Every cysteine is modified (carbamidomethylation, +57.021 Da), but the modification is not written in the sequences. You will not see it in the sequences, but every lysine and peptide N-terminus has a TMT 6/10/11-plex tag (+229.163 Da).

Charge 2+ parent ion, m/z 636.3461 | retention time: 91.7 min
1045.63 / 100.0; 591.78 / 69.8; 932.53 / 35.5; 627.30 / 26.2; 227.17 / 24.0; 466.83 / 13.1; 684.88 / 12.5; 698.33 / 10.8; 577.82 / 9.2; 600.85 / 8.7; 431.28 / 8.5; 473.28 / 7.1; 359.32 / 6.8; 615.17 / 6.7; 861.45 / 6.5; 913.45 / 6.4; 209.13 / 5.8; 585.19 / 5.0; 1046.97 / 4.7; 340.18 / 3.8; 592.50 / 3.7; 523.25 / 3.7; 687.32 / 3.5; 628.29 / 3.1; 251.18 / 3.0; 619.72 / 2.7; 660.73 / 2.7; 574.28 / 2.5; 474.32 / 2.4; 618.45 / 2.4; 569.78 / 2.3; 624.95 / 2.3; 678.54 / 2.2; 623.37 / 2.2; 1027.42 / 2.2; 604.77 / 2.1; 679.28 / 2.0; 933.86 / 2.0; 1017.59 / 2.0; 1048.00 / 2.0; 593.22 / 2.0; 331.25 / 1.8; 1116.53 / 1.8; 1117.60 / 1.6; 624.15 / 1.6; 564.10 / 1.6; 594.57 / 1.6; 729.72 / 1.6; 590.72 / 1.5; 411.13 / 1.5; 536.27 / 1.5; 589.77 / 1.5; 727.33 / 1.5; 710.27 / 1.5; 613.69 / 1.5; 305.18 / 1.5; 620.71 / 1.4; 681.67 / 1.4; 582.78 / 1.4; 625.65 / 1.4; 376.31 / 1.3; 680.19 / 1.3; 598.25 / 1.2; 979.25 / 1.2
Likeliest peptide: EPEIYAIHA (firm)
Modifications: only the fixed ones | Formula: C56[13C]4H91N12[15N]O17 | Monoisotopic mass: 1270.6760 Da | Error: +1.3 ppm | Matched intensity: 67% | Source protein: Aminoacyl-histidine dipeptidase (PAPYR_4967, A0ABQ8UIW2) | Residues: 436-444 | Precursor neutral mass: 1270.678 Da | Order not fixed by the main ion series: P2-E3
Marked peaks:
1045.63 / 100.0 b7; 591.78 / 69.8 b8^2; 932.53 / 35.5 b6; 627.30 / 26.2 parent-H2O^2; 227.17 / 24.0 y2; 466.83 / 13.1 none; 684.88 / 12.5 none; 698.33 / 10.8 b4; 577.82 / 9.2 none; 600.85 / 8.7 none; 431.28 / 8.5 none; 473.28 / 7.1 none; 359.32 / 6.8 b1; 615.17 / 6.7 none; 861.45 / 6.5 b5; 913.45 / 6.4 y8; 209.13 / 5.8 y2-H2O; 585.19 / 5.0 b3; 1046.97 / 4.7 none; 340.18 / 3.8 y3; 592.50 / 3.7 none; 523.25 / 3.7 none; 687.32 / 3.5 y6; 628.29 / 3.1 none; 251.18 / 3.0 none; 619.72 / 2.7 none; 660.73 / 2.7 none; 574.28 / 2.5 y5; 474.32 / 2.4 none; 618.45 / 2.4 none; 569.78 / 2.3 none; 624.95 / 2.3 none; 678.54 / 2.2 none; 623.37 / 2.2 none; 1027.42 / 2.2 b7-H2O; 604.77 / 2.1 none; 679.28 / 2.0 none; 933.86 / 2.0 none; 1017.59 / 2.0 none; 1048.00 / 2.0 none; 593.22 / 2.0 none; 331.25 / 1.8 none; 1116.53 / 1.8 none; 1117.60 / 1.6 none; 624.15 / 1.6 none; 564.10 / 1.6 none; 594.57 / 1.6 none; 729.72 / 1.6 none; 590.72 / 1.5 none; 411.13 / 1.5 none; 536.27 / 1.5 none; 589.77 / 1.5 none; 727.33 / 1.5 none; 710.27 / 1.5 none; 613.69 / 1.5 none; 305.18 / 1.5 none; 620.71 / 1.4 none; 681.67 / 1.4 none; 582.78 / 1.4 none; 625.65 / 1.4 none; 376.31 / 1.3 none; 680.19 / 1.3 none; 598.25 / 1.2 none; 979.25 / 1.2 none

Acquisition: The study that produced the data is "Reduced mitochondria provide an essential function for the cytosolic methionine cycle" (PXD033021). The sample originates from Paratrimastix pyriformis. Recorded for this sample: material: cells; tmt channels: differential centrifugation subcellular fractions (LOPIT). The digesting enzyme was trypsin. The instrument in this experiment was Orbitrap Fusion; ions were fragmented by CID. The fragment scans are low resolution (about ±0.5 m/z).